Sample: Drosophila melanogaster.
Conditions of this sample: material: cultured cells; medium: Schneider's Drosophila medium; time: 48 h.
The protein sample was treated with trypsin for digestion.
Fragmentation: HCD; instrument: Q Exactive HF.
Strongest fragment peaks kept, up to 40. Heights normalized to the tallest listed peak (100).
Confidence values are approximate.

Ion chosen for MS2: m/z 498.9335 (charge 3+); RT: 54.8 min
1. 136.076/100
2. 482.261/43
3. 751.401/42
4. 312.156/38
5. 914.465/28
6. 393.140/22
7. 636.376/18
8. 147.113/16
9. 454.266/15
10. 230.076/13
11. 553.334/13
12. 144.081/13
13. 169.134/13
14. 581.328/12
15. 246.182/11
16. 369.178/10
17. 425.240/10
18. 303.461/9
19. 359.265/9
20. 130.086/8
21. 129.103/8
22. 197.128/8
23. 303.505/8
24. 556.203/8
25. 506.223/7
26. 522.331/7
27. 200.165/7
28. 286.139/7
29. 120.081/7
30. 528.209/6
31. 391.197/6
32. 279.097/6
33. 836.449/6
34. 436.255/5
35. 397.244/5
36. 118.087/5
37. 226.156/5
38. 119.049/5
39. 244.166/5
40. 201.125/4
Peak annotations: imm Y = 136.076, b5 = 482.261, y6 = 751.401, b3 = 312.156, y7 = 914.465, YDN internal = 393.140, y5 = 636.376, y1 = 147.113, a5 = 454.266, DN internal = 230.076, a6 = 553.334, a2 = 169.134, b6 = 581.328, y2 = 246.182, b4 = 425.240, y3 = 359.265, y1-NH3 = 130.086, y1-H2O = 129.103, b2 = 197.128, YDNY internal = 556.203, DNYI internal = 506.223, y4 = 522.331, DLG internal = 286.139, NYI internal = 391.197, YD internal = 279.097, a4 = 397.244
Leading candidate: PVDLGVYDNYIVK
Estimated confidence: very strong, 99%
Modifications: none
Chemical formula: C70H107N15O21
Calculated monoisotopic mass: 1493.7766 Da
Precursor mass error: +1.4 ppm
Explained intensity: 83%
Cleavages seen: 11 of 12
Protein match: Chaperonin containing TCP1 subunit 6 (CCT6, Q9VXQ5)
Neutral mass: 1493.779 Da
Order not fixed by the main ion series: P1-V2